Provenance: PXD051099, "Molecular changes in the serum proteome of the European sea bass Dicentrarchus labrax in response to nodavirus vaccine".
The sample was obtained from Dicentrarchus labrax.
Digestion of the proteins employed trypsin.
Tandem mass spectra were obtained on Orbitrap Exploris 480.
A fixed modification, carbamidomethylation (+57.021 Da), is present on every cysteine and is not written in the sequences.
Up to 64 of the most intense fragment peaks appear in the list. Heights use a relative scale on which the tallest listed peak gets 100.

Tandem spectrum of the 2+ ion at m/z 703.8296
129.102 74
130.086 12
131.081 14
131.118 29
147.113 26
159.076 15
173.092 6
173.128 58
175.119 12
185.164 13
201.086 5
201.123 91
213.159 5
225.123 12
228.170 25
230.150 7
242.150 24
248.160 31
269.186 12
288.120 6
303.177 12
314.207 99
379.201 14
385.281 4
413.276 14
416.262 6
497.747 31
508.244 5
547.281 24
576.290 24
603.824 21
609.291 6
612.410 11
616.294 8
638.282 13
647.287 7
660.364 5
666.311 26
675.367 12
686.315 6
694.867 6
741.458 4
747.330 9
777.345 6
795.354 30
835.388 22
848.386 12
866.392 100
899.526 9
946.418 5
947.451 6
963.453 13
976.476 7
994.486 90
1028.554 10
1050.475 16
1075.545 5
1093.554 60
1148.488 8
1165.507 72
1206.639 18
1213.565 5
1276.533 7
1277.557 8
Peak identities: 175.119 is y1, 225.123 is b2-17, 242.150 is b2, 303.177 is y2, 416.262 is y3, 576.290 is y4, 638.282 is y10-18(2+), 647.287 is y10(2+), 675.367 is y5, 835.388 is y6, 946.418 is y7-17, 963.453 is y7, 1050.475 is y8, 1148.488 is y9-17, 1165.507 is y9, 1276.533 is y10-17
What it could be:
1) LQN(+0.98)SQCVCIQR, confident, 99%
Molecular formula: C55H95N19O20S2
Monoisotopic mass: 1405.6442 Da
Matched intensity: 19%
Protein match: Complement component 6, duplicate 2 (LOC127370008, A0A8C4NZE6)
Protein positions: 880-890
Order taken from the database: none